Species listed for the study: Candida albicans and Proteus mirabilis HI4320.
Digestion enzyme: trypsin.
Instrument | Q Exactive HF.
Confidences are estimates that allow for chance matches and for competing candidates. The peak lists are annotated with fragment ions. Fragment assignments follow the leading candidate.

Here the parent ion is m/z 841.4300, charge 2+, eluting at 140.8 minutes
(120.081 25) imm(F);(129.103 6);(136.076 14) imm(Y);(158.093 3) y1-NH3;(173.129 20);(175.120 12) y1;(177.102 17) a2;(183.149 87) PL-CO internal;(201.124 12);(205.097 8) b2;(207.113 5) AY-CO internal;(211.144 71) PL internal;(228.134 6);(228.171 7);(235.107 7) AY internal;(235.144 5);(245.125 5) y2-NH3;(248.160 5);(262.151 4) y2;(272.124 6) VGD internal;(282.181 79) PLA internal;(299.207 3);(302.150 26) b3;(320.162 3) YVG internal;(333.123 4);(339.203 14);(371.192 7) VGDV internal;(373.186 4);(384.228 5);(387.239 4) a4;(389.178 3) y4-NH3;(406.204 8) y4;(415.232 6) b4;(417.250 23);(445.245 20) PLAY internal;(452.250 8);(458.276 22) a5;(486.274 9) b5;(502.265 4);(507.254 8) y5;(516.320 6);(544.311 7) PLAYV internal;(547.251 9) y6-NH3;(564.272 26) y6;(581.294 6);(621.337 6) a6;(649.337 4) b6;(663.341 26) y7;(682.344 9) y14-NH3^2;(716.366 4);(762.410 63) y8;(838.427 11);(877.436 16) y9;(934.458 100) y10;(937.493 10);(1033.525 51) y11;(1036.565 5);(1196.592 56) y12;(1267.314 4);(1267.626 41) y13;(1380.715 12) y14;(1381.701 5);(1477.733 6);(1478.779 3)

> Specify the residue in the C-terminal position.
Residue: arginine (R).

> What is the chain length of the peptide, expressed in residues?
17 residues.

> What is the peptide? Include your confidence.
GFPLAYVGDVVGTGSSR, 0.99

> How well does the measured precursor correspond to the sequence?
Expected m/z 841.4308; deviation -1.0 ppm.

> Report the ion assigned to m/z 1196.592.
You are looking at y12 at m/z 1196.592, which corresponds to the last 12 residues (YVGDVVGTGSSR), charge 1+.

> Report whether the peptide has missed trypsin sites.
The peptide contains none.

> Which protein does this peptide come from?
Aconitate hydratase B (acnB, B4F0Y3, Proteus mirabilis), residues 230 to 246.